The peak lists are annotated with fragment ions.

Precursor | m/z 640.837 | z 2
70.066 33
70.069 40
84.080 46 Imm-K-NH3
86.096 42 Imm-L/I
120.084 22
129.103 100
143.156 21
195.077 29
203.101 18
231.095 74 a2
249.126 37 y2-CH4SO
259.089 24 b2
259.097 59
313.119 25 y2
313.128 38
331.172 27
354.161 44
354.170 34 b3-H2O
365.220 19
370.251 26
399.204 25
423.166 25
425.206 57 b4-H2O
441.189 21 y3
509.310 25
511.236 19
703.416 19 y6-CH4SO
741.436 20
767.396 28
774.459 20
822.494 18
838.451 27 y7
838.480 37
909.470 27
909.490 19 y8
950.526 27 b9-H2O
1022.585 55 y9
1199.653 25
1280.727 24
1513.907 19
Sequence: EELAAKVVQM[+15.9949]F (confidence 99%)
Mods: oxidation on M10; Chemical formula: C57H93N13O18S; Intensity explained: 39%; Protein: BLOC-2 complex member HPS3 (HPS3, Q969F9); Location: 624-634; Organism: Homo sapiens; Precursor neutral mass: 1279.659 Da; Order taken from the database: A5-V8, M10-F11

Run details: Taxonomy: Homo sapiens. Recorded for this sample: strain: LCL 721.220; material: B-lymphoblast cell line; genotype: HLA-B*44:02 with tapasin; extract: MHC class I immunoaffinity purified peptides, acid eluted; fraction: 5. The experiment did not involve protease digestion of the sample. MS used: TripleTOF 5600.